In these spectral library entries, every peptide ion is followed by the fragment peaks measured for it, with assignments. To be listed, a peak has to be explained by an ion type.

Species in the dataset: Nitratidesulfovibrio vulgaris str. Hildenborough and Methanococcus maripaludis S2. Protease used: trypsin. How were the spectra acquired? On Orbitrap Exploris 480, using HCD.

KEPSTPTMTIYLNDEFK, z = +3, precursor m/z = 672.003
102.055 ... 18 imm(E)
104.053 ... 22 imm(M)
120.081 ... 77 imm(F)
129.103 ... 90 y1-H2O
130.087 ... 10 y1-NH3
136.076 ... 55 imm(Y)
147.113 ... 16 y1
240.135 ... 18 b2-H2O
258.145 ... 7 b2
277.157 ... 7 y2-NH3
294.183 ... 14 y2
423.226 ... 8 y3
464.731 ... 8 y7^2
478.232 ... 17 b9-H2O^2
487.239 ... 9 b9^2
538.255 ... 7 y4
543.278 ... 22 b5
635.274 ... 8 y5-NH3
652.287 ... 37 y5
723.367 ... 17 b7-H2O
741.382 ... 28 b7
765.380 ... 51 y6
854.419 ... 7 b8-H2O
855.428 ... 7 b8-H2O+i
872.413 ... 21 b8
928.445 ... 100 y7
955.454 ... 33 b9-H2O
956.445 ... 15 b9-NH3
973.466 ... 30 b9
1041.529 ... 22 y8
1068.541 ... 9 b10-H2O
1086.563 ... 14 b10
1142.570 ... 19 y9
Probability: 99%

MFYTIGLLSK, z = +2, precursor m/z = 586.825
104.053 ... 28 imm(M)
120.081 ... 14 imm(F)
129.102 ... 4 y1-H2O
136.076 ... 18 imm(Y)
147.113 ... 4 y1
171.112 ... 1 internal IG
173.130 ... 2 internal LS-CO
187.146 ... 1 internal TI-CO
201.124 ... 2 internal LS
215.140 ... 1 internal TI
216.134 ... 2 y2-H2O
234.145 ... 12 y2
237.125 ... 4 internal YT-CO
251.122 ... 100 a2
265.120 ... 3 internal YT
272.163 ... 3 internal TIG
279.117 ... 30 b2
283.144 ... 7 internal FY-CO
284.199 ... 4 internal IGL
311.141 ... 3 internal FY
347.230 ... 11 y3
371.232 ... 2 internal GLLS
385.245 ... 5 internal TIGL
394.179 ... 3 internal FYT-H2O
412.186 ... 2 internal FYT
435.224 ... 4 internal YTIG
438.765 ... 2 y8-H2O^2
442.181 ... 3 b3
460.315 ... 4 y4
512.297 ... 3 y9-H2O^2
517.336 ... 28 y5
525.219 ... 3 b4-H2O
543.224 ... 2 b4
630.419 ... 21 y6
713.460 ... 3 y7-H2O
731.468 ... 37 y7
876.521 ... 7 y8-H2O
894.531 ... 70 y8
1023.591 ... 2 y9-H2O
1041.600 ... 20 y9
Probability: 99%

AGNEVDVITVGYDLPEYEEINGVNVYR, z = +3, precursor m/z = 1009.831
136.076 ... 76 imm(Y)
175.119 ... 32 y1
336.118 ... 21 internal GYD
338.182 ... 39 y2
343.162 ... 18 internal NEV
372.148 ... 22 b4
471.217 ... 21 b5
519.212 ... 32 internal PEYE
551.292 ... 55 y4
648.250 ... 36 internal PEYEE
668.292 ... 21 b7-NH3
685.315 ... 28 b7
707.391 ... 75 y6
781.374 ... 22 b8-NH3
791.384 ... 50 y13^2
791.881 ... 54 y13^2+i
798.413 ... 25 b8
821.433 ... 100 y7
881.433 ... 23 b9-H2O
882.426 ... 30 b9-NH3
899.459 ... 18 b9
934.500 ... 47 y8
981.495 ... 26 b10-NH3
1063.549 ... 37 y9
1192.601 ... 32 y10
1193.595 ... 38 y10+i
1201.576 ... 18 b12-NH3
1328.677 ... 22 y23^2
1581.736 ... 42 y13
Probability: 99%